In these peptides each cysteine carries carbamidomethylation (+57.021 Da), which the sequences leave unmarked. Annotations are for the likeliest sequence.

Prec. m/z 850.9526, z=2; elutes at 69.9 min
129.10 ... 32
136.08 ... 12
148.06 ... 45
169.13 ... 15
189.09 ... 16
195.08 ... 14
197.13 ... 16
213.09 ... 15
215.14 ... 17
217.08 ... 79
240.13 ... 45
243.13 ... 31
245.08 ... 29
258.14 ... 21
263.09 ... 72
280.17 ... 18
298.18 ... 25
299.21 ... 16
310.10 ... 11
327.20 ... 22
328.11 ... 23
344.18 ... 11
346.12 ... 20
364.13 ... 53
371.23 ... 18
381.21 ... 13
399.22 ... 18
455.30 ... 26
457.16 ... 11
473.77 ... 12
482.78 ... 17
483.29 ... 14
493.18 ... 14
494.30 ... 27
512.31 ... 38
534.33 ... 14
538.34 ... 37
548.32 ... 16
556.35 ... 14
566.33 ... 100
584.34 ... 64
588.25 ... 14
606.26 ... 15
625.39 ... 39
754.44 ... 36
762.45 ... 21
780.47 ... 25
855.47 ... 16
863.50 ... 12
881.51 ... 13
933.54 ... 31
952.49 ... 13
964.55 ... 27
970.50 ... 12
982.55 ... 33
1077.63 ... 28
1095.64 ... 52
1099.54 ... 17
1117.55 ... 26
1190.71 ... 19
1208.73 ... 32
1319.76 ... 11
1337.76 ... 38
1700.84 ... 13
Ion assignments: b6-H2O at 566.33, internal TD at 217.08, y2 at 263.09, b6 at 584.34, y3 at 364.13, b11 at 1095.64, y1 at 148.06, b2-H2O at 240.13, internal PVTTLL at 625.39, internal PVTTL at 512.31, b13 at 1337.76, b10 at 982.55, b12 at 1208.73, internal LE at 243.13, y2-H2O at 245.08, b11-H2O at 1077.63, b10-H2O at 964.55, y10 at 1117.55, b8 at 780.47, internal PVT at 298.18, internal LGGV at 327.20, b2 at 258.14, b8-H2O at 762.45, y3-H2O at 346.12, b12-H2O at 1190.71, internal PVT-H2O at 280.17, b3 at 371.23, internal PVTT at 399.22, internal TL at 215.14, y10-H2O at 1099.54, b10-H2O²⁺ at 482.78, internal TD-CO at 189.09, internal KLG at 299.21, b11²⁺ at 548.32, internal VP at 197.13, internal VP-CO at 169.13, y5 at 606.26, a6 at 556.35, y5-H2O at 588.25, y4 at 493.18, b9 at 881.51, b9-H2O at 863.50, b13-H2O at 1319.76, internal LET at 344.18
Putative peptide: EKLGGVPVTTLLETDE (very strong)
Mods: none; Theoretical neutral mass: 1699.8880 Da; Cleavages seen: 11 of 15; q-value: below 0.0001; Protein: adenine phosphoribosyltransferase (SMACR_04987, A0A8S8ZF45); Protein's organism: Sordaria macrospora; Observed mass: 1699.891 Da; Residues the ladder does not order: E1-K2, G4-V6, P7-V8

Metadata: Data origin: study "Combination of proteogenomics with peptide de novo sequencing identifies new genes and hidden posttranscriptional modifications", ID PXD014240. This one is from Sordaria macrospora. Recorded for this sample: strain: R19027 (wild type); genotype: wild type; genome: PRJNA391581; material: mycelium; time: 7 days; medium: BMM liquid medium; method: trypsin digestion, pH 8. The digesting enzyme was trypsin.